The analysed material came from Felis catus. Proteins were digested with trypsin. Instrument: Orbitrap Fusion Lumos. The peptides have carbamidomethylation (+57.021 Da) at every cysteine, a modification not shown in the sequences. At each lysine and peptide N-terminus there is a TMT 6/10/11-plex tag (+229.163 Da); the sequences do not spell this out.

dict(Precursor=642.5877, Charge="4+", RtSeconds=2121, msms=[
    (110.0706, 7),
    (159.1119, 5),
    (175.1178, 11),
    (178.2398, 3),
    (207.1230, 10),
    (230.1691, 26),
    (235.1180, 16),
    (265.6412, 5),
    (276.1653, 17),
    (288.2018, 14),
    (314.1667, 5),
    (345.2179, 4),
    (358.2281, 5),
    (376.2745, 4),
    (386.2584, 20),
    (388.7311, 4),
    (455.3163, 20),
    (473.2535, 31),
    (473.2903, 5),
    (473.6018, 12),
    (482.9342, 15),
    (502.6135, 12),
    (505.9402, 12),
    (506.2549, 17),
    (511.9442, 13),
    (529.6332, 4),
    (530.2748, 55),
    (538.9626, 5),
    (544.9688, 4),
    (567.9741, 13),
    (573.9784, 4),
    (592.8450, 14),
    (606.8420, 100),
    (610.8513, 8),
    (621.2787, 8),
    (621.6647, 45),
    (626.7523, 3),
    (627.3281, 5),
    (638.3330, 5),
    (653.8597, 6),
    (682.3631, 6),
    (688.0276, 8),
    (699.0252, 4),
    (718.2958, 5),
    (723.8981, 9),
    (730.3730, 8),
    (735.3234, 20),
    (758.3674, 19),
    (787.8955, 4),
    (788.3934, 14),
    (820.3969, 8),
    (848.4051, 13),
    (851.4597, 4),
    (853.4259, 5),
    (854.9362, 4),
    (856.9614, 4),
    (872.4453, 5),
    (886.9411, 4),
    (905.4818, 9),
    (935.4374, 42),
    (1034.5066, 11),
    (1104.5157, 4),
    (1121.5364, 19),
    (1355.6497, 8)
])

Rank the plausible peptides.
QDGPMPKPHSVSLNDTETR
Confidence: confident

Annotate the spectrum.
b7^2+ (606.8420); b3 (530.2748); y8 (935.4374); b2 (473.2535); whole tag (230.1691); y6 (735.3234); PK internal (455.3163); y10 (1121.5364); b5 (758.3674); y4 (506.2549); y2 (276.1653); PH internal (235.1180); b9^3+ (482.9342); y7 (848.4051); b10^3+ (511.9442); y9 (1034.5066); y1 (175.1178); PH-CO internal (207.1230); y14^2+ (905.4818); b9^2+ (723.8981); b15^3+ (688.0276); a5 (730.3730); y12 (1355.6497); y5 (621.2787); immonium H (110.0706); b1 (358.2281); b4 (627.3281); p-NH3^4+ (638.3330); y6-NH3 (718.2958); b12^3+ (573.9784); b11^3+ (544.9688); y17^3+ (699.0252); y13^2+ (856.9614); b12-H2O^2+ (851.4597); y10-NH3 (1104.5157)

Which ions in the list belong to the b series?
b1, b2, b3, b4, b5, b7, b9, b10, b11, b12 and b15.

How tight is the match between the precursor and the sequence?
With a calculated m/z of 642.5877, the error comes to +0.1 ppm.